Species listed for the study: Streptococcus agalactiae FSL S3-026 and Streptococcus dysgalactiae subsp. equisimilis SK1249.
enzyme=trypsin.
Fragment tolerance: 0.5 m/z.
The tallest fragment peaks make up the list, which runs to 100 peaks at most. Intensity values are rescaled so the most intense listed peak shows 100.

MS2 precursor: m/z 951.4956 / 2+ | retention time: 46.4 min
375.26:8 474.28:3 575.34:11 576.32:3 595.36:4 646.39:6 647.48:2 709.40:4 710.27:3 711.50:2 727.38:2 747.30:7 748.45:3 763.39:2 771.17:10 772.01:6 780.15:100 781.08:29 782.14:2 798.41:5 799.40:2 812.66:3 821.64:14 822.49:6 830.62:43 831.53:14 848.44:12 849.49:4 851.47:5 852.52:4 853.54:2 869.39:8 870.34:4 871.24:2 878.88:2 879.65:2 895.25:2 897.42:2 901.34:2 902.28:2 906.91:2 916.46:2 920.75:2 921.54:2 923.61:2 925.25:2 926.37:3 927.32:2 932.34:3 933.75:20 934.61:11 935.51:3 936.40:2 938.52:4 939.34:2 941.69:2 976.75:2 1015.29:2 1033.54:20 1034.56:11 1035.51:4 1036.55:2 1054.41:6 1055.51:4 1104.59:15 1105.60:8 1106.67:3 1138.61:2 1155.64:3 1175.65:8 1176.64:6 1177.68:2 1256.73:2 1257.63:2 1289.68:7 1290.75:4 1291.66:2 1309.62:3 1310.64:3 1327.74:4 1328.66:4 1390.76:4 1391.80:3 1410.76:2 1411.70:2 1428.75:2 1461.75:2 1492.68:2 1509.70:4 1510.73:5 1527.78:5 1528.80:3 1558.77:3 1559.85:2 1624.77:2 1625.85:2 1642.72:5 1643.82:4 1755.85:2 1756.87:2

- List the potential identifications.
  IETPATNAAGQTTATVDLK
Assignment confidence: confident, 99%

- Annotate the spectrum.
  375.26 (y3 +DLK) | 474.28 (y4 +V) | 575.34 (y5 +T) | 646.39 (y6 +A) | 747.30 (y7 +T) | 848.44 (y8 +T) | 1033.54 (y10 +GQ) | 1104.59 (y11 +A) | 1175.65 (y12 +A) | 1289.68 (y13 +N) | 1390.76 (y14 +T) | 1558.77 (y16 +PA) | 780.15 (y16++) | 830.62 (y17++ +T) | 798.41 (b8) | 869.39 (b9 +A) | 926.37 (b10 +G) | 1054.41 (b11 +Q) | 1155.64 (b12 +T) | 1327.74 (b14 +TA) | 1428.75 (b15 +T) | 1527.78 (b16 +V) | 1642.72 (b17 +D) | 1755.85 (b18 +L) | 771.17 (y16-H2O++) | 821.64 (y17-H2O++) | 595.36 (b6-H2O) | 709.40 (b7-H2O) | 851.47 (b9-H2O) | 1309.62 (b14-H2O) | 1310.64 (b14-NH3) | 1509.70 (b16-H2O) | 1510.73 (b16-NH3) | 1625.85 (b17-NH3) | 576.32 (y5 iso1) | 647.48 (y6 iso1) | 748.45 (y7 iso1) | 799.40 (b8 iso1) | 849.49 (y8 iso1) | 870.34 (b9 iso1) | 927.32 (b10 iso1) | 1034.56 (y10 iso1) | 1055.51 (b11 iso1) | 1105.60 (y11 iso1) | 1176.64 (y12 iso1) | 1290.75 (y13 iso1) | 1328.66 (b14 iso1) | 1391.80 (y14 iso1) | 1528.80 (b16 iso1) | 1559.85 (y16 iso1) | 1643.82 (b17 iso1) | 1756.87 (b18 iso1)

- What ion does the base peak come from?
  m/z 780.15 = y16++; the last 16 residues (PATNAAGQTTATVDLK), charge 2+.

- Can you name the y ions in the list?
  y3, y4, y5, y6, y7, y8, y10, y11, y12, y13, y14, y16 and y17.